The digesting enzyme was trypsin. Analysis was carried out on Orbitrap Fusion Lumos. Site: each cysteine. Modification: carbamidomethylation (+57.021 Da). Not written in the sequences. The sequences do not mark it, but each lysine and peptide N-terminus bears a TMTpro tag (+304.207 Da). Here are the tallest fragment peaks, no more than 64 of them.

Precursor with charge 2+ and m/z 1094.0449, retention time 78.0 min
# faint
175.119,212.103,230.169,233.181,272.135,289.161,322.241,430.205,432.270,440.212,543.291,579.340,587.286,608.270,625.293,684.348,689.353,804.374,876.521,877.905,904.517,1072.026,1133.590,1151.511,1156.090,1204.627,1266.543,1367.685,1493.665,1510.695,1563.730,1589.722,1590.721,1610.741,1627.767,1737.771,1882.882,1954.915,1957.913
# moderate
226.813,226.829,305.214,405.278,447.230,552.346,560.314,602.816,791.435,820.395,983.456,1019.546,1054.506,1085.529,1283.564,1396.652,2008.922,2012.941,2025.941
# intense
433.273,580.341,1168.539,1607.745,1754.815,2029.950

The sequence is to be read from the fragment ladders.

Precursor m/z 1094.0449 at 2+ works out to 2186.075 Da neutral mass.

y-ion ladder, read starting at the C-terminus, from H2O plus a proton (19.018):
y1 175.119: +156.101 = R
y2 289.161: +114.042 = N
y4 447.230: +158.069 = a gap that could be A + S, or G + T
y5 560.314: +113.084 = L/I
y6 689.353: +129.039 = E
y7 820.395: +131.042 = M
y8 983.456: +163.061 = Y
y9 1054.506: +71.050 = A
y10 1168.539: +114.033 = N
y11 1283.564: +115.025 = D
y12 1396.652: +113.088 = L/I
y13 1510.695: +114.043 = N
y14 1607.745: +97.050 = P
y15 1754.815: +147.070 = F
Final y -> MH+: 432.27 = Q with the terminal +304.21

Here is the b series, read from the N-terminus and starting from a proton (1.007):
b1 433.273: +432.266 = Q with the terminal +304.21
b2 580.341: +147.068 = F
b4 791.435: +211.094 = a gap that could be N + P
b5 904.517: +113.082 = L/I
b6 1019.546: +115.029 = D
b7 1133.590: +114.044 = N
b8 1204.627: +71.037 = A
b9 1367.685: +163.058 = Y
b11 1627.767: +260.082 = a gap that could be E + M

Reading, N- to C-terminus: QFPNLDNAYMEL<158.069>NR (unresolved stretches are given as masses). Mass does not tell L from I, so L stands for either.

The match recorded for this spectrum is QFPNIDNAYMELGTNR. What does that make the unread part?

158.069 = GT (calculated 158.069)
Its calculated mass is 2186.075 Da, and the precursor gives 2186.075.

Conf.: 0.99
Peak annotations:
ion	m/z
y(1)	175.119
y(2)	289.161
y(4)	447.230
y(5)	560.314
y(6)	689.353
y(7)	820.395
y(8)	983.456
y(9)	1054.506
y(10)	1168.539
y(11)	1283.564
y(12)	1396.652
y(13)	1510.695
y(14)	1607.745
y(14)++	804.374
y(15)	1754.815
y(15)++	877.905
b(1)	433.273
b(2)	580.341
b(4)	791.435
b(5)	904.517
b(6)	1019.546
b(7)	1133.590
b(8)	1204.627
b(9)	1367.685
b(11)	1627.767
y(2)-NH3	272.135
y(4)-NH3	430.205
y(5)-NH3	543.291
y(10)-NH3	1151.511
y(11)-NH3	1266.543
y(13)-NH3	1493.665
y(14)-H2O	1589.722
y(14)-NH3	1590.721
y(15)-NH3	1737.771
b(11)-NH3	1610.741
a(1)	405.278
a(2)	552.346
a(5)	876.521
precursor-NH3++	1085.529
internal PN	212.103
internal PNID	440.212
internal PNIDNA	625.293
cleaved tag	305.214